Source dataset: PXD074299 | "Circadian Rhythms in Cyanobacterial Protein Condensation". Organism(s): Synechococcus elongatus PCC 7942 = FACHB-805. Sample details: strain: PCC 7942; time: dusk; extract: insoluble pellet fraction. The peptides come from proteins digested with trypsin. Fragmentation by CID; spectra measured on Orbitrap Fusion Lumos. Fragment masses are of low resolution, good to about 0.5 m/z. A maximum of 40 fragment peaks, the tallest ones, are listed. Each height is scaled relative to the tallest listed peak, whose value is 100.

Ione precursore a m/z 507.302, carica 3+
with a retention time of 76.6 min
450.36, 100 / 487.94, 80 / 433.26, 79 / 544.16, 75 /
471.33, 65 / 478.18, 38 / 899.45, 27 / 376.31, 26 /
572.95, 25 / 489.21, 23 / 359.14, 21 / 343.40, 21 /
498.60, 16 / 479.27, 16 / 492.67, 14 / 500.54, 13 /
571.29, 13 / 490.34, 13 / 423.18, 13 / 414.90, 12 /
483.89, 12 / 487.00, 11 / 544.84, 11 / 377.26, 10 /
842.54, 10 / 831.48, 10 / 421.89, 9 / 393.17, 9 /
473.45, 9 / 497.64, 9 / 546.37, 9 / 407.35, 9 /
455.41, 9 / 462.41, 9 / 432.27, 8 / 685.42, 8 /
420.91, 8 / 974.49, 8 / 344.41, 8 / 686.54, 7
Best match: [TMT6plex]-TAQMLAELGK[TMT6plex]
Confidence in the match: 90%
Other candidates: n/a
Mods: a TMT 6/10/11-plex tag on the N-terminus and a TMT 6/10/11-plex tag on K10; Calculated monoisotopic mass: 1518.8845 Da; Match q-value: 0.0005; Stretches of unproven order: T1-A6
Annotated peaks: 376.31 [y1 +K[TMT6plex]], 433.26 [y2 +G], 546.37 [y3 +L], 423.18 [b6^2], 974.49 [b7 +E], 487.94 [b7^2], 544.16 [b8^2 +L], 572.95 [b9^2 +G]